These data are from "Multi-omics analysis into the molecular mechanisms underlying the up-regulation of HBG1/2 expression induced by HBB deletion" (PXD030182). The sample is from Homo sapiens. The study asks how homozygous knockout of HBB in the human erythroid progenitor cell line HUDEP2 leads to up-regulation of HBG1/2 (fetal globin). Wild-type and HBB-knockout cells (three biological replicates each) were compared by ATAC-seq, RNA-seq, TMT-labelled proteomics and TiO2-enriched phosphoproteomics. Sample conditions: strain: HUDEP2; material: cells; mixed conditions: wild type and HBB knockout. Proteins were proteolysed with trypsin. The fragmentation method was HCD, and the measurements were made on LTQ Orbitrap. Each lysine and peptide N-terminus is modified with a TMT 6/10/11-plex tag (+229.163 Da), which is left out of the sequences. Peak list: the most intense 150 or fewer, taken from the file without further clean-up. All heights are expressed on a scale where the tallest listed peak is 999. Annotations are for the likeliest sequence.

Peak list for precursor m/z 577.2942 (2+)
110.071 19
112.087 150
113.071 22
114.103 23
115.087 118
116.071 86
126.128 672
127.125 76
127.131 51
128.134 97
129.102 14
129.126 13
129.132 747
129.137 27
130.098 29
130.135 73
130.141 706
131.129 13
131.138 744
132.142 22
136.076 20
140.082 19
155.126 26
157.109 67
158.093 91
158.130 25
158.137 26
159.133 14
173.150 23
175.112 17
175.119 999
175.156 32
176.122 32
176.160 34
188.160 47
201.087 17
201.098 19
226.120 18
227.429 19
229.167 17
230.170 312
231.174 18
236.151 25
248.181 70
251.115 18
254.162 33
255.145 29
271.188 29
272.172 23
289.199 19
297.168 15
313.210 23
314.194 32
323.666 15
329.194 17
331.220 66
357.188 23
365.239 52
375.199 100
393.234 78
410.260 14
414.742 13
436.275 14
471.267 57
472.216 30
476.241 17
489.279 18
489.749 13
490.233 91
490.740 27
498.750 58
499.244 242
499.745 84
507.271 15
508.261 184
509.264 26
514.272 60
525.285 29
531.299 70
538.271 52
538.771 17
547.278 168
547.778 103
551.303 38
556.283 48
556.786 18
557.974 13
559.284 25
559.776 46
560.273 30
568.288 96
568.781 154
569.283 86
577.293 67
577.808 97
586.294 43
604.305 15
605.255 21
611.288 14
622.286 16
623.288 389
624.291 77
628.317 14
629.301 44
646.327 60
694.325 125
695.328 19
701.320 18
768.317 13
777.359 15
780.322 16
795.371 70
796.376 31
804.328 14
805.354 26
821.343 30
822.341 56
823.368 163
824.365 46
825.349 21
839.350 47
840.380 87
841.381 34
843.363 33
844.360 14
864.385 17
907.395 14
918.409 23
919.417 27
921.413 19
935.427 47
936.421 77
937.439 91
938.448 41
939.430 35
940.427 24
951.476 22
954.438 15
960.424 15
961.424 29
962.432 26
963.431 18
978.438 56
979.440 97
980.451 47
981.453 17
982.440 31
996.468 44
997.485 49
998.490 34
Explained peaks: 175.119 y1; 331.220 y2; 531.299 y4; 646.327 y5; 323.666 y5²⁺; 393.234 b1; 508.261 b2; 623.288 b3; 694.325 b4; 823.368 b5; 490.233 b6²⁺; 157.109 y1-H2O; 158.093 y1-NH3; 313.210 y2-H2O; 314.194 y2-NH3; 514.272 y4-NH3; 628.317 y5-H2O; 629.301 y5-NH3; 805.354 b5-H2O; 365.239 a1; 795.371 a5; 568.288 precursor-H2O²⁺; 568.781 precursor-NH3²⁺; 577.293 precursor²⁺; 201.087 internal AE; 357.188 internal AER; 472.216 internal DAER; 112.087 imm R-NH3; 136.076 imm Y; 230.170 cleaved tag; 126.128 tag reporter; 127.125 tag reporter; 127.131 tag reporter; 128.134 tag reporter; 129.126 tag reporter; 129.132 tag reporter; 129.137 tag reporter; 130.135 tag reporter; 130.141 tag reporter; 131.138 tag reporter; 132.142 tag reporter M+1; 176.122 y1 M+1; 231.174 cleaved tag M+1; 509.264 b2 M+1; 569.283 precursor-NH3²⁺ M+1; 624.291 b3 M+1; 695.328 b4 M+1; 796.376 a5 M+1; 824.365 b5 M+1
Leading candidate: YDDAERR, probability 0.98
Modified residues: only the fixed ones; Chemical formula: C45[13C]4H77N14[15N]O17; Calculated mass: 1152.5726 Da; Explained intensity: 66%; Bond coverage: 6 of 6; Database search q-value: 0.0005; From protein: Elongation factor 1-delta (EEF1D, P29692); Protein positions: 18-24; Protein's organism: Homo sapiens; Measured neutral mass: 1152.574 Da; Residues the ladder does not order: none